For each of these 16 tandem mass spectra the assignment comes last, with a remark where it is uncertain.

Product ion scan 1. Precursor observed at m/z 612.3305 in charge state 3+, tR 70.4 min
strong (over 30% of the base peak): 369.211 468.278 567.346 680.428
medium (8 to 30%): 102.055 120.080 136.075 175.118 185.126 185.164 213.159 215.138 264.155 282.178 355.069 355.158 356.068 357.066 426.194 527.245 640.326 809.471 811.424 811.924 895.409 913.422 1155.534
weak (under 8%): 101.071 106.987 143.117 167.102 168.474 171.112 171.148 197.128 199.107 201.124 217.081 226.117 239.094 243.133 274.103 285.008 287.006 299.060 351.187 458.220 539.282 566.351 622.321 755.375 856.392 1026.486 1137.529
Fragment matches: 468.278 y4, 567.346 y5, 369.211 y3, 680.428 y6, 809.471 y7, 527.245 b5, 640.326 b6, 913.422 b9, 102.055 immonium E, 185.164 internal IV-CO, 185.126 y1, 215.138 internal IT, 282.178 y2, 213.159 internal IV, 355.158 internal PQE, 426.194 internal PQEA, 895.409 b9-H2O, 171.112 a2, 622.321 b6-H2O, 101.071 immonium Q, 243.133 internal LE, 1137.529 b11-H2O, 197.128 internal IT-H2O, 226.117 internal PQ, 539.282 internal PQEAI, 274.103 internal TDG, 217.081 internal TD, 199.107 b2
Likeliest peptide: TPQEAITDGLEIVVSPR[+10.0083] (prob. 99%)
Formula: C73[13C]6H133N17[15N]4O28
Backbone bonds with an ion: 11 of 16
Protein's organism: Homo sapiens

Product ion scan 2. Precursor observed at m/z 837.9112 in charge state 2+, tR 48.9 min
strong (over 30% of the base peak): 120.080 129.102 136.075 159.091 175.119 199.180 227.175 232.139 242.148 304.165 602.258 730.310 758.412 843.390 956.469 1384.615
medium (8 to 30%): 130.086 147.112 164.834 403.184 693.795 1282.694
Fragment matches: 227.175 b2, 199.180 a2, 843.390 y7, 602.258 y5, 242.148 y2, 730.310 y6, 956.469 y8
Likeliest peptide: ILTDEM[+15.9949]LLQAC[+57.0215]EGR[+10.0083] (prob. 85%); or other (prob. 15%)
Formula: C62[13C]6H117N15[15N]4O25S2
Backbone bonds with an ion: 6 of 13
Protein's organism: Homo sapiens

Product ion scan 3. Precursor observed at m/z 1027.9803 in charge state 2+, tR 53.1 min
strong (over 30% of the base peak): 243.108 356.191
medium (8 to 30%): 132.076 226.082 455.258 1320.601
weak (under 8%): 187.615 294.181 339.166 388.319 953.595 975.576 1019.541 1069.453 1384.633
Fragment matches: 243.108 b2, 356.191 b3, 226.082 b2-NH3, 455.258 b4, 339.166 b3-NH3, 1384.633 y12
Likeliest peptide: NQIVTDPDNLM[+15.9949]EDAAWAK[+8.0142] (prob. 50%); or NQIVTDPDNLMEDAAW[+15.9949]AK[+8.0142] (prob. 10%); or other (prob. 40%)
Too few site-determining ions to place the modification firmly.

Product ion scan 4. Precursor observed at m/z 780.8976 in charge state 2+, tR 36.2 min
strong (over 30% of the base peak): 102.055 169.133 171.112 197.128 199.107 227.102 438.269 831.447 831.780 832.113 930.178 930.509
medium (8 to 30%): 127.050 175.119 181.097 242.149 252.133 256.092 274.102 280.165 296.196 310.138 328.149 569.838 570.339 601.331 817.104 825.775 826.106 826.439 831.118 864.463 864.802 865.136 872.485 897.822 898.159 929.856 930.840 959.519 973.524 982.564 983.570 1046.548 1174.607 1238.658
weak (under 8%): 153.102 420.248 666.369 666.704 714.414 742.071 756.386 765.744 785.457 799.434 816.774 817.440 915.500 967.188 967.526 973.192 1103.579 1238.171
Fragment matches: 438.269 y4, 102.055 immonium E, 1046.548 y10, 256.092 b3-H2O, 1174.607 y11, 274.102 b3, 601.331 y5, 959.519 y9, 127.050 b2-H2O, 242.149 y2, 872.485 y8, 714.414 y6, 785.457 y7
Likeliest peptide: GSEIQSSSALYPVGR[+10.0083] (prob. 90%)
Formula: C60[13C]6H107N15[15N]4O24
Backbone bonds with an ion: 10 of 14
Protein's organism: Homo sapiens

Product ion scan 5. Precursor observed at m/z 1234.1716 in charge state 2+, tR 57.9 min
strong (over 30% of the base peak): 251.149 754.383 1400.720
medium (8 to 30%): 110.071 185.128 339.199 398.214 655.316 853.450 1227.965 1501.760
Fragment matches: 1400.720 y13, 251.149 b2, 754.383 b6, 655.316 b5, 853.450 b7, 339.199 y3, 185.128 y1, 1501.760 y14, 110.071 immonium H, 398.214 b3
Likeliest peptide: LHFQEVVLTPGDNPQFLGK[+8.0142]PGR[+10.0083] (prob. 90%)
Formula: C100[13C]12H173N25[15N]6O31
Backbone bonds with an ion: 9 of 21
Protein's organism: Homo sapiens

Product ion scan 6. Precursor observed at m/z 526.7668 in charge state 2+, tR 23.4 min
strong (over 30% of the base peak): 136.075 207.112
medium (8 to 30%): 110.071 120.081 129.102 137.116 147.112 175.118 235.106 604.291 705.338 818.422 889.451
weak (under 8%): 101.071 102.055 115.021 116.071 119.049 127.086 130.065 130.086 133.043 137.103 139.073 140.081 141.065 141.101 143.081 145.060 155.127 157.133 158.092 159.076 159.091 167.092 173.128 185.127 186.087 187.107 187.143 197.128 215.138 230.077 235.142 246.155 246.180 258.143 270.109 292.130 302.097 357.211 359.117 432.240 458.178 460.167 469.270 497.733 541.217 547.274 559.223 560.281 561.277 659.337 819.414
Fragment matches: 136.075 immonium Y, 207.112 a2, 235.106 b2, 705.338 y6, 818.422 y7, 129.102 y1-H2O, 147.112 y1, 604.291 y5, 889.451 y8, 359.117 internal GDE[+57.0215], 130.086 y1-NH3, 460.167 internal TGDE[+57.0215], 185.127 internal AL, 246.180 y2, 157.133 internal AL-CO, 302.097 internal DE[+57.0215], 159.076 internal TG, 187.143 internal LT-CO, 141.065 internal TG-H2O, 215.138 internal LT, 547.274 y4, 432.240 y3, 197.128 internal LT-H2O
Likeliest peptide: YALTGDE[+57.0215]VK (prob. 40%); or YALTGD[+57.0215]EVK (prob. 35%); or other (prob. 25%)
Too few site-determining ions to place the modification firmly.

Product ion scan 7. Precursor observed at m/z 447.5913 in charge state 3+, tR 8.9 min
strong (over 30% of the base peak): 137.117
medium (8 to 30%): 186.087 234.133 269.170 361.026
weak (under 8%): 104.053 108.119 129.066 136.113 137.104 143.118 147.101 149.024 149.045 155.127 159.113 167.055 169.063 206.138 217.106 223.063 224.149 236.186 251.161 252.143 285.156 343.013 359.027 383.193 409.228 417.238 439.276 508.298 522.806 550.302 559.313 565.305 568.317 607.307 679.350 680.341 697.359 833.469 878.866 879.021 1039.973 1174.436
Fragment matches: 137.117 y1-H2O, 269.170 y2, 155.127 y1, 559.313 y10++, 252.143 y2-NH3, 224.149 b2, 697.359 y6, 679.350 y6-H2O, 439.276 y4, 285.156 internal GQV, 550.302 y5-H2O, 206.138 b2-H2O, 833.469 y7, 417.238 y7++, 680.341 y6-NH3, 508.298 b5, 568.317 y5, 251.161 y2-H2O, 409.228 b4
Likeliest peptide: SK[+8.0142]GQVK[+8.0142]EEGINK[+8.0142] (prob. 99%)
Formula: C37[13C]18H97N11[15N]6O20
Backbone bonds with an ion: 8 of 11
Protein's organism: Homo sapiens

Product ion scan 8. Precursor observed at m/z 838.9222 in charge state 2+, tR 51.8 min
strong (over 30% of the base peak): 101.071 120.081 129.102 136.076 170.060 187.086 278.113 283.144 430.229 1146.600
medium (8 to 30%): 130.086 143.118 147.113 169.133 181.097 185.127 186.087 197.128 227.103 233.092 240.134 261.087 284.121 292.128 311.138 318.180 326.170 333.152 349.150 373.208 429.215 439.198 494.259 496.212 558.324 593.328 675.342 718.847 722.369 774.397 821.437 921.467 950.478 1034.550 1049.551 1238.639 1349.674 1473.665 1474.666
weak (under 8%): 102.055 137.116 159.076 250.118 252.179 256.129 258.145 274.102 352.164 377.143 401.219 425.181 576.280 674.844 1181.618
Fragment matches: 136.076 immonium Y, 120.081 immonium F, 283.144 a2, 101.071 immonium Q, 129.102 y1-H2O, 921.467 y7, 1238.639 y10, 774.397 y6, 373.208 y3, 1034.550 y8, 311.138 b2, 147.113 y1, 292.128 internal YQ, 130.086 y1-NH3, 675.342 y11-NH3++, 558.324 y4, 439.198 b3, 186.087 internal QG, 227.103 internal PE, 318.180 internal GFL, 1349.674 y11-NH3, 349.150 internal YQG, 674.844 y11-H2O++, 258.145 y2-H2O, 1181.618 y9, 102.055 immonium E
Likeliest peptide: FYQGFLFSEK[+57.0215]PEK (prob. 45%); or FYQGFLFSEKPE[+57.0215]K (prob. 20%); or other (prob. 35%)
Too few site-determining ions to place the modification firmly.

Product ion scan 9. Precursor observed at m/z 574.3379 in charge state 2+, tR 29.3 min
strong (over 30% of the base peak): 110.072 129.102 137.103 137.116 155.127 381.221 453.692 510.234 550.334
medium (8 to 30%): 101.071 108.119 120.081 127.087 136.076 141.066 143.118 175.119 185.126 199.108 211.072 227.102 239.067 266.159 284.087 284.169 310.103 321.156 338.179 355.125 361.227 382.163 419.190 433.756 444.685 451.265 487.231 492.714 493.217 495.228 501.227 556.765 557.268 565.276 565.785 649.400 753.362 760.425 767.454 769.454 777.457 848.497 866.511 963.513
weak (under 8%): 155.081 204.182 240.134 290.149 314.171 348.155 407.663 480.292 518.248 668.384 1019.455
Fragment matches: 137.116 y1-H2O, 381.221 y3, 155.127 y1, 120.081 immonium F, 284.169 y2, 767.454 b7, 266.159 y2-H2O, 668.384 b6, 480.292 y4
Likeliest peptide: K[+8.0142]LEAFAVPEK[+8.0142] (prob. 55%); or other (prob. 45%)

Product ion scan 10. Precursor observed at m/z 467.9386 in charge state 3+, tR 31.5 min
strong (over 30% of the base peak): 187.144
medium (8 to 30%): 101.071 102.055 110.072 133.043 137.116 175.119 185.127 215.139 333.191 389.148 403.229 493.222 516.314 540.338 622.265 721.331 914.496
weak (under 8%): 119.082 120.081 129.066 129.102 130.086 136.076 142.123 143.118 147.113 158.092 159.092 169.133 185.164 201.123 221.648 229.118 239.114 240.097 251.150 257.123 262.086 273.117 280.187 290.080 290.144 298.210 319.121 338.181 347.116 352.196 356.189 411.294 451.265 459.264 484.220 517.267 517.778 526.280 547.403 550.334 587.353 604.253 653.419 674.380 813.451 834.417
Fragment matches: 110.072 immonium H, 185.127 y1, 102.055 immonium E, 914.496 y7, 540.338 y4, 133.043 immonium C(cam), 411.294 y3, 653.419 y5, 813.451 y6, 298.210 y2, 526.280 y8++
Likeliest peptide: K[+8.0142]TLHTC[+57.0215]LELLR[+10.0083] (prob. 98%)
Formula: C48[13C]12H106N12[15N]6O17S
Backbone bonds with an ion: 8 of 10
Protein's organism: Homo sapiens

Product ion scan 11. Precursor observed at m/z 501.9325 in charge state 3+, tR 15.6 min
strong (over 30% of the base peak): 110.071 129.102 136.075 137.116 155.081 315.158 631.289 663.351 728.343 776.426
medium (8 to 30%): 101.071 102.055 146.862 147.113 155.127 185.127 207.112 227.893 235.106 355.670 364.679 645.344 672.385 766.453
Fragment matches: 137.116 y1-H2O, 728.343 y7, 315.158 y2, 631.289 y6, 155.081 b2, 776.426 b8, 663.351 b7, 364.679 y7++, 645.344 b7-H2O, 355.670 y7-H2O++, 155.127 y1
Likeliest peptide: GPK[+8.0142]PTSSLPGTSAC[+57.0215]K[+8.0142] (prob. 90%)
Formula: C50[13C]12H106N14[15N]4O22S
Backbone bonds with an ion: 6 of 14
Protein's organism: Homo sapiens

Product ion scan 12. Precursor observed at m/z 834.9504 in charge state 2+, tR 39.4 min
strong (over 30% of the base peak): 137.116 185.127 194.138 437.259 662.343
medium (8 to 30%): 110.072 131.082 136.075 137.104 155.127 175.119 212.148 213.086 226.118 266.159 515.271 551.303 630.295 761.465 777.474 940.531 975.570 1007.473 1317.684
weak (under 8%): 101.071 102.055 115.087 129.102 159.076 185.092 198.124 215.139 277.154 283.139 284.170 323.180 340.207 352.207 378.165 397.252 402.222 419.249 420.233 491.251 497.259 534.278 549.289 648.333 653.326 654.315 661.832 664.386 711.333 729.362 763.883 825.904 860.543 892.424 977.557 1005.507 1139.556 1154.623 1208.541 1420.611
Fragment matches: 137.116 y1-H2O, 437.259 y4, 194.138 y2-H2O, 551.303 y5, 212.148 y2, 155.127 y1, 940.531 y8, 515.271 b5, 136.075 immonium Y, 777.474 y7, 630.295 b6, 131.082 a2, 1317.684 y11, 159.076 b2, 729.362 b7, 1154.623 y10, 1005.507 b9, 664.386 y6, 497.259 b5-H2O, 352.207 b4, 378.165 internal YDV, 340.207 y3, 323.180 y3-NH3, 419.249 y4-H2O, 491.251 internal DVYL, 534.278 y5-NH3, 892.424 b8, 420.233 y4-NH3, 101.071 immonium Q, 283.139 internal PQG
Likeliest peptide: SAGK[+8.0142]YDVYLINPQGK[+8.0142] (prob. 99%)
Formula: C63[13C]12H117N15[15N]4O23
Backbone bonds with an ion: 12 of 14
Protein's organism: Homo sapiens

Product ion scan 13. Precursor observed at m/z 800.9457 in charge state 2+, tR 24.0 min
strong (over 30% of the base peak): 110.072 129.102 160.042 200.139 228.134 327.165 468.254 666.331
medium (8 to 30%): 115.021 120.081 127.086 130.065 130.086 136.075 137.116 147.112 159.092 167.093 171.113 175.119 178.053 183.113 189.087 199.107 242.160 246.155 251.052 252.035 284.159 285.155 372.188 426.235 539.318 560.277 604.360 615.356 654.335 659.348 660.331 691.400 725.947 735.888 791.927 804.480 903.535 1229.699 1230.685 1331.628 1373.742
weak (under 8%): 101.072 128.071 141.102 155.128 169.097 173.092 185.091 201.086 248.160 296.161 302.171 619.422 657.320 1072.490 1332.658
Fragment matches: 200.139 a2, 228.134 b2, 468.254 y4, 327.165 internal PTQ, 804.480 y7, 1229.699 y11, 285.155 b3, 137.116 y1-H2O, 691.400 y6, 242.160 y2, 615.356 y11++, 1373.742 y13, 1230.685 b12, 426.235 internal PTQV, 903.535 y8, 791.927 p-H2O++, 372.188 b4, 604.360 y5, 539.318 internal PTQVI, 101.072 immonium Q, 155.128 y1
Likeliest peptide: NLGSPTQVISK[+8.0142]PESK[+8.0142] (prob. 99%)
Formula: C56[13C]12H117N15[15N]4O24
Backbone bonds with an ion: 11 of 14
Protein's organism: Homo sapiens

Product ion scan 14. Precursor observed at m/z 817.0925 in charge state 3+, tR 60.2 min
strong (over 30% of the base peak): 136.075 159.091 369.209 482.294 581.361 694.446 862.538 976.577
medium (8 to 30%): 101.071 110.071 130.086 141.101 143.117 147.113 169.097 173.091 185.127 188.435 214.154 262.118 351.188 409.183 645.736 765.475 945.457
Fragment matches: 862.538 y8, 369.209 y3, 136.075 immonium Y, 482.294 y4, 694.446 y6, 581.361 y5, 976.577 y9, 185.127 y1, 101.071 a1, 110.071 immonium H, 169.097 internal PA, 765.475 y7, 214.154 a2, 141.101 internal PA-CO
Likeliest peptide: QIHTLYLDNTNC[+57.0215]NPALVLPSR[+10.0083] (prob. 90%)
Formula: C100[13C]6H171N27[15N]4O33S
Backbone bonds with an ion: 8 of 20
Protein's organism: Homo sapiens

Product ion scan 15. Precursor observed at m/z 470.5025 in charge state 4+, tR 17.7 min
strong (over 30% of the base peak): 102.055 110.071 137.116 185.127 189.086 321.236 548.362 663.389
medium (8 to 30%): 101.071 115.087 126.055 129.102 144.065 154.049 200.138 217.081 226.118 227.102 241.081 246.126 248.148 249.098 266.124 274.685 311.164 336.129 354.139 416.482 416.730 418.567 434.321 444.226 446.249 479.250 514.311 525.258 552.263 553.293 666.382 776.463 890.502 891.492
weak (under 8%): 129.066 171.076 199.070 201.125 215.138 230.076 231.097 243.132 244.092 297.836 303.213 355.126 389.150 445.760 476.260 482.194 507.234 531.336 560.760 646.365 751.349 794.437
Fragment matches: 185.127 y1, 110.071 immonium H, 663.389 y5, 321.236 y2, 548.362 y4, 102.055 immonium E, 189.086 a2, 434.321 y3, 354.139 b3, 266.124 internal HQ, 274.685 y4++, 776.463 y6, 336.129 b3-H2O, 890.502 y7, 552.263 b9++, 416.730 y13++++ isotope, 416.482 y13++++, 101.071 immonium Q, 217.081 b2, 482.194 b4, 646.365 y5-NH3, 531.336 y4-NH3, 244.092 internal EN, 199.070 b2-H2O, 215.138 internal LE-CO, 445.760 y7++, 230.076 internal DN, 243.132 internal LE
Likeliest peptide: SEHQK[+8.0142]LEENIDNIK[+8.0142]R[+10.0083] (prob. 99%)
Formula: C59[13C]18H129N17[15N]8O28
Backbone bonds with an ion: 10 of 14
Protein's organism: Homo sapiens

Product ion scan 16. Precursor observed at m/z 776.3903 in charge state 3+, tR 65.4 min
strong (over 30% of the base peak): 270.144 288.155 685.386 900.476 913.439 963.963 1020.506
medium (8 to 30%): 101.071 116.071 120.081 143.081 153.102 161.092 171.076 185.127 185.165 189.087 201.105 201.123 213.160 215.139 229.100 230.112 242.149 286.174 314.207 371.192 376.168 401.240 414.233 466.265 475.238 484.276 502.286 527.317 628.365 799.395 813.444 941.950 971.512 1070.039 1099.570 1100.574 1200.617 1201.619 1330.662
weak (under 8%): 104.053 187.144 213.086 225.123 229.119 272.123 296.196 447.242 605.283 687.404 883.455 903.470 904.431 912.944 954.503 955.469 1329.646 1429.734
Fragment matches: nothing assigned
Likeliest peptide: no peptide assigned

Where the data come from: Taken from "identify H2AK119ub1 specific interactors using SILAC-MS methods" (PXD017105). Species: Homo sapiens. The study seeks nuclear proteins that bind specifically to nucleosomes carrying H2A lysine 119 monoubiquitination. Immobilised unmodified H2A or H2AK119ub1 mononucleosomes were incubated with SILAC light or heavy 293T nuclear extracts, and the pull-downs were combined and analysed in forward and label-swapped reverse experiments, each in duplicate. Experimental condition: strain: HEK293T; material: nuclear extract pull-down; extract: mononucleosome pull-down, in-gel digest; bait: H2AK119ub1 mononucleosome and unmodified H2A mononucleosome mixed. The proteins were cleaved with trypsin. How were the spectra acquired? On Q Exactive, using HCD.